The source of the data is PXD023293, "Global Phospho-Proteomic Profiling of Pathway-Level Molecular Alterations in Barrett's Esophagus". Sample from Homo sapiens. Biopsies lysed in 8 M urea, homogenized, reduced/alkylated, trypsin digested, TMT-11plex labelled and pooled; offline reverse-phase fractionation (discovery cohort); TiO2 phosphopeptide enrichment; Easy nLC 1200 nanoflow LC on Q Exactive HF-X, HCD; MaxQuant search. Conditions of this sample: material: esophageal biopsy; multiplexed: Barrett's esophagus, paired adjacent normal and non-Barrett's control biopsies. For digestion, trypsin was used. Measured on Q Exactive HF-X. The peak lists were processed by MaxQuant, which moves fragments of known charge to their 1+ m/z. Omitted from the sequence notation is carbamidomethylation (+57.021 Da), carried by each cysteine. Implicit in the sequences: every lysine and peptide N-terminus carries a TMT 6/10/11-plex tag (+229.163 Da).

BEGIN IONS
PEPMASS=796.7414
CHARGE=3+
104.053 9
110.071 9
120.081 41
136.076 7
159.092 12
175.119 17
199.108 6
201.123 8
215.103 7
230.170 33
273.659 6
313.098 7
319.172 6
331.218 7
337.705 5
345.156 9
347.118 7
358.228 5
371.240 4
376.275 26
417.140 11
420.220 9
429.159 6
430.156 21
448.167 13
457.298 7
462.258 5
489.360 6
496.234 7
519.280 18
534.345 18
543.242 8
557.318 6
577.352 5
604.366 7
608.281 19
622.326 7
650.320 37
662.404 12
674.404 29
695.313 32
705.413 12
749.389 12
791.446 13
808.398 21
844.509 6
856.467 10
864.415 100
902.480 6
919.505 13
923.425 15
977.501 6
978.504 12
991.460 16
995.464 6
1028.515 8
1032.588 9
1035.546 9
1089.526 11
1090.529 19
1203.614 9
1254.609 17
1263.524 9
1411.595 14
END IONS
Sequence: QVFTWSGVPEGDGLEWPVR
Confidence: confident, 99%
Modified residues: only the fixed ones
Formula: C108[13C]4H163N26[15N]O31
Mass error: -3.7 ppm
Intensity explained: 23%
Cleavages seen: 11 of 18
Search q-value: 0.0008
Taxon: Homo sapiens
Observed mass: 2387.202 Da
Residues whose order the peaks leave open: W5-G7, P9-E10, G11-D12, G13-E15, P17-V18
Marked peaks:
F immonium	120.081
W immonium	159.092
y1	175.119
whole tag	230.170
b1	358.228
y3	371.240
y7-NH3 2+	420.220
b2	457.298
y4	557.318
b3	604.366
b4	705.413
y7	856.467
y9	1028.515
b7	1035.546
y11	1254.609